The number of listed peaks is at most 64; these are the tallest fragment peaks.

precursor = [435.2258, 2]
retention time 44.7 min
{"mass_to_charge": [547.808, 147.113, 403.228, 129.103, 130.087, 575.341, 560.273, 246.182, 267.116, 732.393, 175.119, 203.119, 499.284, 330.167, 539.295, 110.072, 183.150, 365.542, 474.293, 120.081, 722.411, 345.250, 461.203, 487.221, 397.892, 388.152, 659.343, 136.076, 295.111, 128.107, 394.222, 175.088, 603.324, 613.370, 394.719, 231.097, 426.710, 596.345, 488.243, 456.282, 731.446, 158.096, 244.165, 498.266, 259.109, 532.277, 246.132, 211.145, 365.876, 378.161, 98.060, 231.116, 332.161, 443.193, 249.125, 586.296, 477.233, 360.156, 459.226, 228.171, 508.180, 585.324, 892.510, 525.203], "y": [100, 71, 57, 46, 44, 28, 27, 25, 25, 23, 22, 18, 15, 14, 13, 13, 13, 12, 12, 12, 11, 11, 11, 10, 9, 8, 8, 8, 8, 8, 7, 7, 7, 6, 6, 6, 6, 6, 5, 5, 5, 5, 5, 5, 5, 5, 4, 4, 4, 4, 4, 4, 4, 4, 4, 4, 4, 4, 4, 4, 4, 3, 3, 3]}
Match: M[Oxidation]FTEVVK
Reliability: 99%
Mods: oxidation on M1 | Chemical formula: C39H64N8O12S | Calculated monoisotopic mass: 868.4364 Da | Precursor error: +0.7 ppm | Intensity explained: 52% | Bonds covered: 6 of 6 | Precursor neutral mass: 868.437 Da | Order taken from the database: none
Peak labels: y(1)+ 147.11, y(2)+ 246.18, y(3)+ 345.25, y(4)+ 474.29, y(5)+ 575.34, y(6)+ 722.41, b(2)+ 295.11, b(4)+ 525.20, y(1)-H2O+ 129.10, y(1)-NH3+ 130.09, y(2)-H2O+ 228.17, y(4)-H2O+ 456.28, b(3)-CH4SO+ 332.16, b(4)-CH4SO+ 461.20, b(5)-CH4SO+ 560.27, b(6)-CH4SO+ 659.34, a(2)+ 267.12, precursor-CH4SO++ 403.23, precursor-NH3++ 426.71, internal TEV 330.17, internal FTEV 477.23, imm(F) 120.08

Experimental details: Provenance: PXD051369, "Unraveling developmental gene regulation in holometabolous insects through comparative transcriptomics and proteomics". Sample organism: Bombyx mori. Conditions of this sample: material: whole animal; time: pupa, day 3 post-pupation; stage: pupa. Proteolysis: trypsin. Measured on Orbitrap Exploris 480 (HCD).